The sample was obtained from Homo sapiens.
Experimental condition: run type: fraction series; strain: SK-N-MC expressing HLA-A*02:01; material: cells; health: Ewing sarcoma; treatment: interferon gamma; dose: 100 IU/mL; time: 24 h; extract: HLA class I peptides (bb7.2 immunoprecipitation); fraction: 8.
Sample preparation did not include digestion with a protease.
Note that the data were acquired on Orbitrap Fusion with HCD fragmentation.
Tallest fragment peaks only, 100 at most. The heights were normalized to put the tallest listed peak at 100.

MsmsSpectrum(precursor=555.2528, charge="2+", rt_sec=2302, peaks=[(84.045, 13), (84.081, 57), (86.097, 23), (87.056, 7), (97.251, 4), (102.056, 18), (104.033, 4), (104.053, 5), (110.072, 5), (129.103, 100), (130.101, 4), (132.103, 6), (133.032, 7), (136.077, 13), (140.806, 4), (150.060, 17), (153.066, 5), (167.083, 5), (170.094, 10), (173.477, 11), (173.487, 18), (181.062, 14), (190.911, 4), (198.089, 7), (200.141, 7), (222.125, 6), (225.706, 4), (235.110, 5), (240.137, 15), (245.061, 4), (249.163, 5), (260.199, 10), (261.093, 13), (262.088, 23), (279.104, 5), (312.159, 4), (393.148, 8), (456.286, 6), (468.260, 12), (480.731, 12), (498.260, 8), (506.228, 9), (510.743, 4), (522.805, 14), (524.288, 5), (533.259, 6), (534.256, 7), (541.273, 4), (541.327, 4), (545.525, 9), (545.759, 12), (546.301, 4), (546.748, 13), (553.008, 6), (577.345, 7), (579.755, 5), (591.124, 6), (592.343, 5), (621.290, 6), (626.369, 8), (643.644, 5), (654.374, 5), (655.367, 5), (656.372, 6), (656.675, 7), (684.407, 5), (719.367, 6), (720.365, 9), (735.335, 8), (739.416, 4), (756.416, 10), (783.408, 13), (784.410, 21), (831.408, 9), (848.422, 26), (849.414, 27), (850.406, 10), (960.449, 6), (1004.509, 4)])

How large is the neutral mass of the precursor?
1108.491 Da, obtained as 2 × (m/z − 1.00728).

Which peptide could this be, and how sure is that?
NM[Oxidation]LDKVNEM
Match confidence: 99%

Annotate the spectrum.
imm. E-H2O at 84.045; imm. K-NH3 at 84.081; imm. L/I at 86.097; a1 at 87.056; imm. E at 102.056; imm. M at 104.053; y1 at 150.060; b2-CH4SO at 198.089; b2-NH3 at 245.061; y2-H2O at 261.093; b2 at 262.088; y2 at 279.104; y3 at 393.148; int(LDKV) at 456.286; b8++ at 480.731; parent-NH3++ at 546.748; y6 at 735.335; b7 at 831.408; y7 at 848.422; b8 at 960.449

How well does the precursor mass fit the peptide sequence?
Computed m/z 555.2519, giving +1.6 ppm error.

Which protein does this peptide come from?
Phosphoglycerate kinase 1 (PGK1, P00558), residues 226 to 234 (shared; other genes: 1).